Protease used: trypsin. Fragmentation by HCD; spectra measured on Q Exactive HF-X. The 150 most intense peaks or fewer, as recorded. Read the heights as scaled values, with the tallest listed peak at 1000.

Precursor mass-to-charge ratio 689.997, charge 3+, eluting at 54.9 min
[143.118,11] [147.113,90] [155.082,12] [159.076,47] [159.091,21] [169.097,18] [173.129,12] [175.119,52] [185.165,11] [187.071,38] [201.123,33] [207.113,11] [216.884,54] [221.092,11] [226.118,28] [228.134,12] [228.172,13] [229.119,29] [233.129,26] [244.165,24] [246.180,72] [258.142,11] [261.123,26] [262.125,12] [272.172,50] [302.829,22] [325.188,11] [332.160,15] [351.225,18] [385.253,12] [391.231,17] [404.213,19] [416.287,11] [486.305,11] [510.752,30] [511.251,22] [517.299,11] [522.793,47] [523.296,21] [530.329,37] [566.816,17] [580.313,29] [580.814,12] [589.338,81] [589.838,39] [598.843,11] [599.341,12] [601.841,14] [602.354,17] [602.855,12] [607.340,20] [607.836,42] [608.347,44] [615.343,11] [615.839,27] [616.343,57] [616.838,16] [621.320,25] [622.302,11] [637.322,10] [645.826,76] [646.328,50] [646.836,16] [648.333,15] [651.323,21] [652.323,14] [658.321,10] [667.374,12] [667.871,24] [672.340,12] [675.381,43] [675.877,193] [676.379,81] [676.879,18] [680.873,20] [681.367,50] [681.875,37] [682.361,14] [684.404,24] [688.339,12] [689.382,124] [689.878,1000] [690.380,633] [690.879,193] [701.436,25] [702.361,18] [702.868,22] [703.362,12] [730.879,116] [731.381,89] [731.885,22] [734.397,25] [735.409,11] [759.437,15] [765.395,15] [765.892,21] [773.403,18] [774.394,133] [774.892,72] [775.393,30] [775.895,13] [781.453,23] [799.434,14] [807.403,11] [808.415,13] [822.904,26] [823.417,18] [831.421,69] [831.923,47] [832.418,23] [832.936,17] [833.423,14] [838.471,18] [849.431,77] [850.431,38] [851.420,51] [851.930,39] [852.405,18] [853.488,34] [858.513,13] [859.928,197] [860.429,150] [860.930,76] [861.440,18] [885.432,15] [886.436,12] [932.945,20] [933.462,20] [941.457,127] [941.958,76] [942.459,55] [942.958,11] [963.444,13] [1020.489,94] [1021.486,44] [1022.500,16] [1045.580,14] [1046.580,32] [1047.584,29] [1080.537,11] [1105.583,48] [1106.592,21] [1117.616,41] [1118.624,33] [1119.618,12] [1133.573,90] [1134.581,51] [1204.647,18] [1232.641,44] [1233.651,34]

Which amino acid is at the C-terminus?
Arginine, written R.

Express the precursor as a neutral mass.
Neutral mass: 2066.969 Da; formula: (m/z − 1.00728) × 3.

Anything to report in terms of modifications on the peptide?
No reportable modification.

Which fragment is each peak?
175.119 → y(1)+ +R
701.436 → y(5)+
351.225 → y(5)++
522.793 → y(8)++ +EVD
580.313 → y(9)++ +D
645.826 → y(10)++ +M
702.361 → y(11)++ +I
730.879 → y(12)++ +G
774.394 → y(13)++ +S
831.421 → y(14)++ +N
859.928 → y(15)++ +G
941.457 → y(16)++ +Y
187.071 → b(2)+ +GE
799.434 → y(6)-NH3+
765.395 → y(13)-H2O++
822.904 → y(14)-NH3++
851.420 → y(15)-NH3++
932.945 → y(16)-NH3++
159.076 → a(2)+
523.296 → y(8)++ M+1
580.814 → y(9)++ M+1
646.328 → y(10)++ M+1
646.836 → y(10)++ M+2
702.868 → y(11)++ M+1
731.381 → y(12)++ M+1
731.885 → y(12)++ M+2
765.892 → y(13)-H2O++ M+1
774.892 → y(13)++ M+1
775.393 → y(13)++ M+2
775.895 → y(13)++ M+3
831.923 → y(14)++ M+1
832.418 → y(14)++ M+2
860.429 → y(15)++ M+1
860.930 → y(15)++ M+2
941.958 → y(16)++ M+1
942.459 → y(16)++ M+2
942.958 → y(16)++ M+3

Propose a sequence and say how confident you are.
GEYGNSGIMDEVDELRKR
Posterior probability: 0.99
Other candidates: -

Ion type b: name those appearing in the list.
b2.